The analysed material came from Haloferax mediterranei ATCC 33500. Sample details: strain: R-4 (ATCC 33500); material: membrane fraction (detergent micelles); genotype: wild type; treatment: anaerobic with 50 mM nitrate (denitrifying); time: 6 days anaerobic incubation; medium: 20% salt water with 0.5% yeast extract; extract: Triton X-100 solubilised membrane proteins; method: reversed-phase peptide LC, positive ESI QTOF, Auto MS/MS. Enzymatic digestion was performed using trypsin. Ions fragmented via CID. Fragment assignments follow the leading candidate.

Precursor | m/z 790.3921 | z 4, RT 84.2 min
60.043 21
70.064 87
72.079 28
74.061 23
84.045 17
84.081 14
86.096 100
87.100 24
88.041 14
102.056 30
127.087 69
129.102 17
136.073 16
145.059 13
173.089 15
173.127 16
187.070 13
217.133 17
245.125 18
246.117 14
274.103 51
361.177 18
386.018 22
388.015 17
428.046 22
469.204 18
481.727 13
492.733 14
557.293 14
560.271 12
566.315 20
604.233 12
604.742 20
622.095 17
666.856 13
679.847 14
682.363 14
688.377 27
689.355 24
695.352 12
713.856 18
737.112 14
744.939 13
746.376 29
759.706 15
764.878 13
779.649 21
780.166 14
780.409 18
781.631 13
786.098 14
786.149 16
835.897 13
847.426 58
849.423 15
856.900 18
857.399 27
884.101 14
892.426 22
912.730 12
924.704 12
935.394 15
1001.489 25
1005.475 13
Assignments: y3+ = 361.177 | y4++ = 245.125 | y6+ = 689.355 | y7+ = 746.376 | y8+ = 847.426 | y10++ = 566.315 | y12++ = 688.377 | b2+ = 145.059 | b3+ = 274.103 | b17++ = 856.900 | b18++ = 892.426 | y9-NH3+ = 1001.489 | y10-H2O++ = 557.293 | y12-NH3++ = 679.847 | b20-H2O++ = 1005.475 | precursor-NH3++++ = 786.149 | GE internal = 187.070 | immonium P = 70.064 | immonium V = 72.079 | immonium T = 74.061 | immonium E-H2O = 84.045 | immonium L/I = 86.096 | immonium E = 102.056 | immonium L/I iso1 = 87.100 | b17++ iso1 = 857.399
Possible identities:
1. SGETEDTTIAHLAVATDAPFIK[Carbamyl]TGTVQGER, uncertain
Measured neutral mass: 3157.539 Da